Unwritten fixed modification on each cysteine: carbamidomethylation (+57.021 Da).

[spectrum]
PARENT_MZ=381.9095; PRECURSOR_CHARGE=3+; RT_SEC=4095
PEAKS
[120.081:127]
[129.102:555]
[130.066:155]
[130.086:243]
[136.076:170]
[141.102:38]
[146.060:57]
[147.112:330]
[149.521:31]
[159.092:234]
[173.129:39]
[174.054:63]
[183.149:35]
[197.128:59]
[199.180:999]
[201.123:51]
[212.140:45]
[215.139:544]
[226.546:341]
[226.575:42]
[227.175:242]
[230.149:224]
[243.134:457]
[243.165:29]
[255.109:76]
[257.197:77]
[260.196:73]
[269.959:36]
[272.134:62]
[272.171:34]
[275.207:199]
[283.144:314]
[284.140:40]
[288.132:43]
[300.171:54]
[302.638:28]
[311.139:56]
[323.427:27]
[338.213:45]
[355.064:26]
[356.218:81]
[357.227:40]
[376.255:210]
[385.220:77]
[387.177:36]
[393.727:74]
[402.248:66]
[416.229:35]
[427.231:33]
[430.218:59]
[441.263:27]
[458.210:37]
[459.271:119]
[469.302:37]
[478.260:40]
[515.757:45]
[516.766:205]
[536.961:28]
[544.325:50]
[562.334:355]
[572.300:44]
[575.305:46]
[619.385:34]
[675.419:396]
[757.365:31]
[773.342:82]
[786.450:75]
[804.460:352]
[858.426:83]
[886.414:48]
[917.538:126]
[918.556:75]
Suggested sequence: LILEIWTKK
Probability correct: 0.99
Alternative assignments: none
PTMs: none
Calculated mass: 1142.7063 Da
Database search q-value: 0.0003
Neutral mass: 1142.707 Da
Residues the ladder does not order: none
Peaks accounted for:
129.10  y1-H2O
130.09  y1-NH3
147.11  y1
159.09  imm W
199.18  a2
212.14  TK-H2O internal
215.14  LE-CO internal
227.18  b2
230.15  TK internal
243.13  LE internal
257.20  y2-H2O
275.21  y2
288.13  WT internal
300.17  IW internal
338.21  y5^2
356.22  ILE internal
376.26  y3
393.73  y6-H2O^2
416.23  WTK internal
459.27  y7^2
469.30  b4
544.33  y4-H2O
562.33  y4
675.42  y5
786.45  y6-H2O
804.46  y6
917.54  y7

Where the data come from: The sample was obtained from Fervidobacterium changbaicum. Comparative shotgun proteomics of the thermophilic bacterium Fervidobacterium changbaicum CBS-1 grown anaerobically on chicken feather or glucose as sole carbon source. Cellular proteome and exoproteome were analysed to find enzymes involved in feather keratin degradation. Recorded for this sample: strain: CBS-1; genome: CP026721. For digestion, trypsin was used. Measurements were performed with Orbitrap Exploris 480 as the instrument.